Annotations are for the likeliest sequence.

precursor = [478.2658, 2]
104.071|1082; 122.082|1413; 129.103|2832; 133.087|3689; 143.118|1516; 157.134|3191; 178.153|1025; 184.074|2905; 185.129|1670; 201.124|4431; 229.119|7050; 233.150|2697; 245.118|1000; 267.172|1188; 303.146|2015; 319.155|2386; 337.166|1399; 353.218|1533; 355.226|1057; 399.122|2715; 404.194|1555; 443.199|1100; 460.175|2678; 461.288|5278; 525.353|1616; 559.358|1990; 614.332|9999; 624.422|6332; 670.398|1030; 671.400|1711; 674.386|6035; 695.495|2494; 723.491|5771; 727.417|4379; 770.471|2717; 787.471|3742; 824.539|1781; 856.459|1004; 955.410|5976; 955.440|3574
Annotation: 303.146 = y2 +HF; 404.194 = y3 +T; 614.332 = y5 +PL; 727.417 = y6 +L; 856.459 = y7 +E; 229.119 = b2 +VE; 201.124 = a2
Peptide: VELPLTHF - secure
Theoretical neutral mass: 954.5175 Da
Error: -0.4 ppm
Backbone bonds with an ion: 5 of 7
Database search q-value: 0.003

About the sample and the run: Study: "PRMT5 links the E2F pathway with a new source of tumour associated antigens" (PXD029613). The specimen is from Homo sapiens. Sample conditions: strain: HCT116; material: colon cancer cells. The peptides were not produced by a protease digestion step. Instrument: Orbitrap Fusion Lumos.